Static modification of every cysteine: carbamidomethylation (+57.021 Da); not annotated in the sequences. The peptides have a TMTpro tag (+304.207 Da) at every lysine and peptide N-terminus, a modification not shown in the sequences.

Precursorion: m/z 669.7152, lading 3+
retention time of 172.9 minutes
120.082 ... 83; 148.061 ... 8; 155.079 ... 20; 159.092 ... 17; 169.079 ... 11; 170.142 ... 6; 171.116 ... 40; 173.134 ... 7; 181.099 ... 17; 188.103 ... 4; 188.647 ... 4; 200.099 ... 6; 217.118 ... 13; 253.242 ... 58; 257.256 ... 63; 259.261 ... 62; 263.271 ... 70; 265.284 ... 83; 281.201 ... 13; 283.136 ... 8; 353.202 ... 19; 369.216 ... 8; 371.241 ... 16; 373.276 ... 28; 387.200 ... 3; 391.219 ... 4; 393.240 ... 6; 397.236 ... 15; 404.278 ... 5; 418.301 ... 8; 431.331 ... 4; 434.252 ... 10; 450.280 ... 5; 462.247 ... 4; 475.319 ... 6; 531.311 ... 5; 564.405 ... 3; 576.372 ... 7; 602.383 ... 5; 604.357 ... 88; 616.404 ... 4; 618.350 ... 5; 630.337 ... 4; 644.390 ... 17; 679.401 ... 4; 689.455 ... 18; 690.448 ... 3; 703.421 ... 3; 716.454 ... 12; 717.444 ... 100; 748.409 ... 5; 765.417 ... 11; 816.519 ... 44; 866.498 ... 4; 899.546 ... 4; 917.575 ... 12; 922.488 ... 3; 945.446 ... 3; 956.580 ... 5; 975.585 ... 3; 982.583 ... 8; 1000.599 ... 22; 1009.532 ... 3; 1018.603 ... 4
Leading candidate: LGEIVTTIPTIGFNVE, 99%
Modifications: only the fixed ones; Elemental formula: C86[13C]7H152N18[15N]2O28; Theoretical neutral mass: 2006.1260 Da; Observed mass: 2006.124 Da; Specificity: one end was not made by the enzyme; Order not shown by the fragments: I8-V15
Peaks accounted for:
120.082 ... 83 <imm F>; 148.061 ... 8 <y1>; 155.079 ... 20 <unknown>; 159.092 ... 17 <unknown>; 169.079 ... 11 <unknown>; 170.142 ... 6 <unknown>; 171.116 ... 40 <unknown>; 173.134 ... 7 <unknown>; 181.099 ... 17 <unknown>; 188.103 ... 4 <unknown>; 188.647 ... 4 <unknown>; 200.099 ... 6 <unknown>; 217.118 ... 13 <unknown>; 253.242 ... 58 <unknown>; 257.256 ... 63 <unknown>; 259.261 ... 62 <unknown>; 263.271 ... 70 <unknown>; 265.284 ... 83 <unknown>; 281.201 ... 13 <unknown>; 283.136 ... 8 <unknown>; 353.202 ... 19 <unknown>; 369.216 ... 8 <int PTIG>; 371.241 ... 16 <unknown>; 373.276 ... 28 <unknown>; 387.200 ... 3 <unknown>; 391.219 ... 4 <unknown>; 393.240 ... 6 <unknown>; 397.236 ... 15 <unknown>; 404.278 ... 5 <unknown>; 418.301 ... 8 <b1>; 431.331 ... 4 <unknown>; 434.252 ... 10 <unknown>; 450.280 ... 5 <unknown>; 462.247 ... 4 <unknown>; 475.319 ... 6 <b2>; 531.311 ... 5 <unknown>; 564.405 ... 3 <unknown>; 576.372 ... 7 <a3>; 602.383 ... 5 <unknown>; 604.357 ... 88 <b3>; 616.404 ... 4 <unknown>; 618.350 ... 5 <unknown>; 630.337 ... 4 <unknown>; 644.390 ... 17 <unknown>; 679.401 ... 4 <unknown>; 689.455 ... 18 <a4>; 690.448 ... 3 <unknown>; 703.421 ... 3 <unknown>; 716.454 ... 12 <unknown>; 717.444 ... 100 <b4>; 748.409 ... 5 <unknown>; 765.417 ... 11 <unknown>; 816.519 ... 44 <b5>; 866.498 ... 4 <unknown>; 899.546 ... 4 <b6-H2O>; 917.575 ... 12 <b6>; 922.488 ... 3 <unknown>; 945.446 ... 3 <unknown>; 956.580 ... 5 <unknown>; 975.585 ... 3 <unknown>; 982.583 ... 8 <unknown>; 1000.599 ... 22 <b7-H2O>; 1009.532 ... 3 <unknown>; 1018.603 ... 4 <b7>

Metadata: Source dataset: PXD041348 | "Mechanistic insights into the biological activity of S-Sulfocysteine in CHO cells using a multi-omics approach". Sample organism: Cricetulus griseus. Conditions of this sample: run type: fraction series; strain: CHO-K1 GS; material: cells; extract: tryptic peptides, high pH reversed-phase fraction; fraction: fraction 3. Enzyme used for proteolysis: trypsin. Spectra from timsTOF Pro.